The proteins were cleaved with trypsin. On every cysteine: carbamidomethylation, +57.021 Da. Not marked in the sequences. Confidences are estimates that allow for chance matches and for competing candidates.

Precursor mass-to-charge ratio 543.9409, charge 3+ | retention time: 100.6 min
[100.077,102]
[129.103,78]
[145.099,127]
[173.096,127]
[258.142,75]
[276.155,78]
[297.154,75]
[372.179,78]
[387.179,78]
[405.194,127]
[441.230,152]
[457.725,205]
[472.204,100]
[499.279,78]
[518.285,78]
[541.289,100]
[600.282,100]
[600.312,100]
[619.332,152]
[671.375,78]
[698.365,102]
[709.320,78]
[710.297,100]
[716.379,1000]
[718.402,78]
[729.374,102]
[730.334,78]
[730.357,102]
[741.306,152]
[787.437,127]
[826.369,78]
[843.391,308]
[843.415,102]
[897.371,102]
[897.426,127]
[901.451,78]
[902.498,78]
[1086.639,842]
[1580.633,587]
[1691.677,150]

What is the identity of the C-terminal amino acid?
Lysine, K.

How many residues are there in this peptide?
15 residues.

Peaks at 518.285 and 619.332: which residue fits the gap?
Between the peaks lies a gap of 101.047, matching threonine (T), for which the residue mass is 101.048.

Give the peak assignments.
[(276.155, "y2"), (405.194, "y3"), (518.285, "y4"), (619.332, "y5"), (716.379, "y6"), (787.437, "y7"), (901.451, "y8"), (499.279, "b5"), (600.312, "b6"), (729.374, "b7"), (843.391, "b8"), (457.725, "b9^2"), (129.103, "y1-H2O"), (258.142, "y2-H2O"), (387.179, "y3-H2O"), (698.365, "y6-H2O"), (297.154, "b3-NH3"), (826.369, "b8-NH3"), (897.426, "b9-NH3"), (372.179, "internal LEE"), (441.230, "internal PTLE")]

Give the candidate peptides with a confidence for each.
KANQGTENAPTLEEK
Assignment confidence: 0.99

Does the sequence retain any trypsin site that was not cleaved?
Yes, 1: after K1.